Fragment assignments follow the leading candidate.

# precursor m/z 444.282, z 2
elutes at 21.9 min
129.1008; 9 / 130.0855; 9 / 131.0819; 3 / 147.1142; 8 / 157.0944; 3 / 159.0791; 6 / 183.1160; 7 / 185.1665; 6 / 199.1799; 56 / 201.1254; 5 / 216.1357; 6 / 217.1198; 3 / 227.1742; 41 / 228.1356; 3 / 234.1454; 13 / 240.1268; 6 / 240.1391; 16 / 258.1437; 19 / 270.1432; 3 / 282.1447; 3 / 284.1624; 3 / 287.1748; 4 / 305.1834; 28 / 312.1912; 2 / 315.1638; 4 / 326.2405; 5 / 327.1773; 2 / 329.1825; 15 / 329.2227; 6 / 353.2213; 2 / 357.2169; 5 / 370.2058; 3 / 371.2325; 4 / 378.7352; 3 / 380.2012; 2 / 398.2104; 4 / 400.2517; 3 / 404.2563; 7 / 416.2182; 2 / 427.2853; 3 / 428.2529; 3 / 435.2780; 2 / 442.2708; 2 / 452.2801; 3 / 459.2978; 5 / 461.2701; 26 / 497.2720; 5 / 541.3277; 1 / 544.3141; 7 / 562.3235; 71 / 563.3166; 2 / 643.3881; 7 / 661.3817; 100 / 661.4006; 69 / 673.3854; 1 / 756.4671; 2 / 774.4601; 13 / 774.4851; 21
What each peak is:
147.1142 → y_1
234.1454 → y_2
305.1834 → y_3
404.2563 → y_4
461.2701 → y_5
562.3235 → y_6
661.3817 → y_7
774.4601 → y_8
227.1742 → b_2
326.2405 → b_3
427.2853 → b_4
129.1008 → y_1-H2O
130.0855 → y_1-NH3
216.1357 → y_2-H2O
217.1198 → y_2-NH3
287.1748 → y_3-H2O
544.3141 → y_6-H2O
643.3881 → y_7-H2O
756.4671 → y_8-H2O
378.7352 → y_8-H2O++
199.1799 → a_2
435.2780 → parent-H2O++
228.1356 → int(GVA)
258.1437 → int(VTG)
315.1638 → int(GVAS)
329.1825 → int(TGVA)
Proposed peptides:
1) ILVTGVASK (firm, 99%)
Mods: none
Calculated mass: 886.5488 Da
Share of listed intensity explained: 69%
Bond coverage: 8 of 8
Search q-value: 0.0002
Protein match: Enoyl-[acyl-carrier-protein] reductase [NADH] FabI (fabI, P0AEK5)
Location: 9-17
Observed mass: 886.549 Da
Order not fixed by the main ion series: none

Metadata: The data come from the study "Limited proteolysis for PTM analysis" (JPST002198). Protease used: trypsin. The mass spectrometer was TripleTOF 5600.